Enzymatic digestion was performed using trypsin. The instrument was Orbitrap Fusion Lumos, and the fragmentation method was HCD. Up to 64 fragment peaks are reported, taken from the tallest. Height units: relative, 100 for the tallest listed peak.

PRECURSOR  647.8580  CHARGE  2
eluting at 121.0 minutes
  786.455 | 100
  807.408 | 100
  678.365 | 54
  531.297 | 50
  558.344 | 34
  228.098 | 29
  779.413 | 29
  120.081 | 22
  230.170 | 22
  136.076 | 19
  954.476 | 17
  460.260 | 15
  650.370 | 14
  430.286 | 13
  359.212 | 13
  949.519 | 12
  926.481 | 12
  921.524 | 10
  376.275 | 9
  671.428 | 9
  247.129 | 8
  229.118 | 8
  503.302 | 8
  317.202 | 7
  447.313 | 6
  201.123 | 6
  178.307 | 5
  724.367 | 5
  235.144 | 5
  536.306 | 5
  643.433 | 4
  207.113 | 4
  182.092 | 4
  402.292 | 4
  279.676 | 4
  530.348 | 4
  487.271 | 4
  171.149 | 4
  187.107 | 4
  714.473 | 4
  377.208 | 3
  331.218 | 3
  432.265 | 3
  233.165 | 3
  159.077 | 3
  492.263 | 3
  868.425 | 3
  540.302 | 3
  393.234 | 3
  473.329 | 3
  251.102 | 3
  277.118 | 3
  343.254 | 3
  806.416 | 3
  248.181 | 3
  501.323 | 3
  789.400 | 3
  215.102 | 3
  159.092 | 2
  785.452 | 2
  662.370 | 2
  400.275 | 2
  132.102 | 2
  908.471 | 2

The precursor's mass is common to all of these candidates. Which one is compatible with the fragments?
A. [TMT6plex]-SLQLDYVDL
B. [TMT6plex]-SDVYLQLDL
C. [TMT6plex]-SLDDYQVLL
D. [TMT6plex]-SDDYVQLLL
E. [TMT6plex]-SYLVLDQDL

Choose A, [TMT6plex]-SLQLDYVDL. Matching b and y ions: 8 for A, 4 for B, 3 for C, 2 for D and 3 for E.

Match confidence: 0.99
Assignments: y1 (132.102), imm. Y (136.076), y2-H2O (229.118), tag ion (230.170), y2 (247.129), b1 (317.202), a2 (402.292), b2 (430.286), a3 (530.348), b3 (558.344), a4 (643.433), b4 (671.428), b5 (786.455), a6 (921.524), b6 (949.519)